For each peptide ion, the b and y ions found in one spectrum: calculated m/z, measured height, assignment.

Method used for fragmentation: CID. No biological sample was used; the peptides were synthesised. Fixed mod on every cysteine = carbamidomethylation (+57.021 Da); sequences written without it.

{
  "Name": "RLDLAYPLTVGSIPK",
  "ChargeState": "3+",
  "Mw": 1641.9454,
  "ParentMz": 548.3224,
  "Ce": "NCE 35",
  "peakList": [[193.113, 1, "b3^2+"], [244.166, 9, "y2"], [251.155, 1, "y5^2+"], [270.192, 1, "b2"], [285.174, 1, "b5^2+"], [300.689, 1, "y6^2+"], [351.213, 4, "y7^2+"], [357.250, 2, "y3"], [366.706, 5, "b6^2+"], [385.219, 1, "b3"], [415.232, 14, "b7^2+"], [444.282, 4, "y4"], [456.282, 100, "y9^2+"], [471.774, 7, "b8^2+"], [498.303, 1, "b4"], [501.303, 22, "y5"], [522.298, 12, "b9^2+"], [537.813, 5, "y10^2+"], [569.341, 20, "b5"], [571.832, 4, "b10^2+"], [573.332, 2, "y11^2+"], [600.343, 16, "b11^2+"], [600.372, 16, "y6"], [629.874, 1, "y12^2+"], [643.859, 6, "b12^2+"], [687.387, 1, "y13^2+"], [700.401, 9, "b13^2+"], [701.419, 22, "y7"], [732.404, 50, "b6"], [748.927, 1, "b14^2+"], [814.503, 4, "y8"], [829.457, 1, "b7"], [911.556, 9, "y9"], [942.541, 3, "b8"], [1043.588, 1, "b9"], [1074.619, 1, "y10"], [1142.657, 1, "b10"], [1199.678, 1, "b11"], [1286.710, 1, "b12"], [1399.794, 1, "b13"]]
}

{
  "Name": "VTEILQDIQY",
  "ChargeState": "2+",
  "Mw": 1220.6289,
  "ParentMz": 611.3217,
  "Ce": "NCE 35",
  "peakList": [[182.081, 13, "y1"], [201.123, 3, "b2"], [310.140, 23, "y2"], [330.166, 5, "b3"], [423.224, 7, "y3"], [443.250, 19, "b4"], [538.251, 86, "y4"], [666.309, 33, "y5"], [684.393, 100, "b6"], [779.393, 15, "y6"], [799.420, 9, "b7"], [892.477, 6, "y7"], [912.504, 18, "b8"], [1021.520, 3, "y8"], [1040.562, 37, "b9"]]
}

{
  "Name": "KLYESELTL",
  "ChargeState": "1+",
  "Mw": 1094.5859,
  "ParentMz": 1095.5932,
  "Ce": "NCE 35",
  "peakList": [[346.234, 1, "y3"], [405.250, 4, "b3"], [475.276, 2, "y4"], [534.292, 7, "b4"], [562.308, 1, "y5"], [621.324, 6, "b5"], [691.351, 1, "y6"], [750.367, 25, "b6"], [854.414, 4, "y7"], [863.451, 90, "b7"], [964.499, 100, "b8"], [967.498, 1, "y8"]]
}

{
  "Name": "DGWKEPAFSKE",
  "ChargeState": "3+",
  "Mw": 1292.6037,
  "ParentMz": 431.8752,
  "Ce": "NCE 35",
  "peakList": [[138.581, 1, "y2^2+"], [148.060, 1, "y1"], [173.056, 5, "b2"], [182.097, 1, "y3^2+"], [244.119, 2, "b4^2+"], [255.632, 1, "y4^2+"], [276.155, 2, "y2"], [291.150, 1, "y5^2+"], [359.135, 6, "b3"], [363.187, 25, "y3"], [404.198, 1, "y7^2+"], [468.245, 25, "y8^2+"], [487.230, 2, "b4"], [509.735, 2, "b9^2+"], [510.256, 100, "y4"], [561.285, 29, "y9^2+"], [573.783, 1, "b10^2+"], [581.293, 8, "y5"], [589.796, 2, "y10^2+"], [616.273, 13, "b5"], [678.346, 3, "y6"], [713.325, 1, "b6"], [784.362, 14, "b7"], [807.388, 1, "y7"], [931.431, 1, "b8"], [935.483, 1, "y8"], [1018.463, 1, "b9"]]
}

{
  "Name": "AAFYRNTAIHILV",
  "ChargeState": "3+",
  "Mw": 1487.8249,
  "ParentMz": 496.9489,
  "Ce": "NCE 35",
  "peakList": [[143.081, 2, "b2"], [231.170, 1, "y2"], [241.160, 1, "y4^2+"], [290.150, 3, "b3"], [297.702, 1, "y5^2+"], [305.161, 1, "b5^2+"], [333.221, 1, "y6^2+"], [344.254, 1, "y3"], [362.182, 1, "b6^2+"], [383.745, 1, "y7^2+"], [412.706, 8, "b7^2+"], [448.225, 19, "b8^2+"], [453.213, 1, "b4"], [481.313, 2, "y4"], [504.767, 1, "b9^2+"], [518.817, 4, "y9^2+"], [573.296, 4, "b10^2+"], [594.397, 17, "y5"], [600.348, 20, "y10^2+"], [609.314, 1, "b5"], [629.838, 10, "b11^2+"], [665.434, 45, "y6"], [673.883, 100, "y11^2+"], [686.380, 35, "b12^2+"], [709.401, 5, "y12^2+"], [723.357, 1, "b6"], [766.482, 1, "y7"], [824.405, 1, "b7"], [880.525, 1, "y8"], [895.442, 1, "b8"], [1008.526, 1, "b9"]]
}

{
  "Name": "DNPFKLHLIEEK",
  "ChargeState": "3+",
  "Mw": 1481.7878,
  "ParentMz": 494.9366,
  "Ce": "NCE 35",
  "peakList": [[147.113, 4, "y1"], [203.103, 2, "y3^2+"], [230.077, 53, "b2"], [276.155, 44, "y2"], [316.187, 7, "y5^2+"], [327.130, 2, "b3"], [358.192, 1, "b6^2+"], [384.716, 20, "y6^2+"], [405.198, 13, "y3"], [426.722, 28, "b7^2+"], [441.258, 37, "y7^2+"], [474.198, 26, "b4"], [483.264, 96, "b8^2+"], [505.306, 11, "y8^2+"], [518.282, 24, "y4"], [539.806, 7, "b9^2+"], [578.840, 35, "y9^2+"], [602.293, 8, "b5"], [604.327, 100, "b10^2+"], [631.366, 46, "y5"], [668.848, 36, "b11^2+"], [715.377, 3, "b6"], [768.425, 7, "y6"], [852.436, 6, "b7"], [881.509, 7, "y7"], [965.520, 2, "b8"], [1009.604, 4, "y8"], [1078.604, 1, "b9"]]
}

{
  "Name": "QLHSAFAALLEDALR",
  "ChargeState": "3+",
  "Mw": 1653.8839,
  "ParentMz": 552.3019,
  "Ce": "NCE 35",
  "peakList": [[175.119, 5, "y1"], [180.124, 1, "y3^2+"], [190.108, 1, "b3^2+"], [233.624, 1, "b4^2+"], [237.637, 1, "y4^2+"], [242.150, 1, "b2"], [269.143, 1, "b5^2+"], [288.203, 12, "y2"], [302.158, 1, "y5^2+"], [342.677, 1, "b6^2+"], [359.240, 25, "y3"], [378.195, 2, "b7^2+"], [379.209, 1, "b3"], [413.714, 14, "b8^2+"], [415.243, 13, "y7^2+"], [450.761, 3, "y8^2+"], [470.256, 62, "b9^2+"], [474.267, 36, "y4"], [486.280, 1, "y9^2+"], [537.278, 1, "b5"], [559.814, 1, "y10^2+"], [591.319, 24, "b11^2+"], [603.310, 100, "y5"], [648.833, 15, "b12^2+"], [684.346, 29, "b6"], [684.351, 29, "b13^2+"], [707.378, 1, "y13^2+"], [716.394, 55, "y6"], [740.893, 28, "b14^2+"], [755.383, 3, "b7"], [763.920, 1, "y14^2+"], [826.421, 21, "b8"], [829.478, 7, "y7"], [900.515, 1, "y8"], [939.505, 19, "b9"], [971.552, 1, "y9"], [1052.589, 1, "b10"], [1118.620, 1, "y10"], [1296.658, 1, "b12"], [1367.695, 1, "b13"]]
}